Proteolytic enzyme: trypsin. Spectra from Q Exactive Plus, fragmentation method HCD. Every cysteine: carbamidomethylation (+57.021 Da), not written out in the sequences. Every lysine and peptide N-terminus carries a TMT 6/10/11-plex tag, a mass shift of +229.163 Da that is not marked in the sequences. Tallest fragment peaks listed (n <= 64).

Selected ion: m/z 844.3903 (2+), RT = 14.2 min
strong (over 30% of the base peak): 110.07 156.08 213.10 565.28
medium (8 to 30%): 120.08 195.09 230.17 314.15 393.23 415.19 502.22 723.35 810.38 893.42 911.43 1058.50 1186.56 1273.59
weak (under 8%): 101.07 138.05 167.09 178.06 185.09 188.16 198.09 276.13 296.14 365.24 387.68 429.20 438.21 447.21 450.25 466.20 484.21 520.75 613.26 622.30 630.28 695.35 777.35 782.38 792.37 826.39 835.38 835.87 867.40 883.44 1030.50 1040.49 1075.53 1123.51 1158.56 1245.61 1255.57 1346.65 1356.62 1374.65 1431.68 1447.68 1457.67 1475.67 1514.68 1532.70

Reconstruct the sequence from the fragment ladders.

Converting the precursor at m/z 844.3903 (2+) to neutral mass gives 1686.766 Da.

y-ion ladder, read starting at the C-terminus, from H2O plus a proton (19.018):
y1 156.08: +137.06 = H
y2 213.10: +57.02 = G
y3 314.15: +101.05 = T
y4 415.19: +101.04 = T
y5 502.22: +87.03 = S
y6 630.28: +128.06 = Q
y7 777.35: +147.07 = F
y 1123.51: +346.16 = a gap, left open
Last y -> MH+ (whole peptide): 564.26 = a gap, left open

b ions, from the N-terminus, starting at a proton (1.007):
b1 393.23: +392.22 = Y with the terminal +229.16
b2 450.25: +57.02 = G
b3 565.28: +115.03 = D
b4 622.30: +57.02 = G
b5 723.35: +101.05 = T
b6 810.38: +87.03 = S
b7 911.43: +101.05 = T
b8 1058.50: +147.07 = F
b9 1186.56: +128.06 = Q
b10 1273.59: +87.03 = S
b11 1374.65: +101.06 = T
b13 1532.70: +158.05 = perhaps A + S, or G + T (order unknown)
What remains between the final b ion and the whole peptide (MH+, less water)? 137.06 = H

The peptide comes out as YGDGTSTFQSTTGH, calculated mass 1686.769 Da.

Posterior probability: 99%
Fragment matches: immonium Q (101.07), immonium H (110.07), immonium F (120.08), y(1) (156.08), y(2)-H2O (195.09), y(2) (213.10), intact tag (230.17), int FQ (276.13), y(3)-H2O (296.14), y(3) (314.15), a(1) (365.24), b(1) (393.23), y(4) (415.19), b(2) (450.25), y(5)-H2O (484.21), y(5) (502.22), b(3) (565.28), y(6)-NH3 (613.26), b(4) (622.30), y(6) (630.28), a(5) (695.35), b(5) (723.35), y(7) (777.35), a(6) (782.38), b(6)-H2O (792.37), b(6) (810.38), p-H2O(2+) (835.38), p-NH3(2+) (835.87), a(7) (883.44), b(7)-H2O (893.42), b(7) (911.43), a(8) (1030.50), b(8)-H2O (1040.49), b(8) (1058.50), y(11) (1123.51), a(9) (1158.56), b(9) (1186.56), b(10)-H2O (1255.57), b(10) (1273.59), a(11) (1346.65), b(11)-H2O (1356.62), b(11) (1374.65), b(12)-H2O (1457.67), b(12) (1475.67), b(13) (1532.70)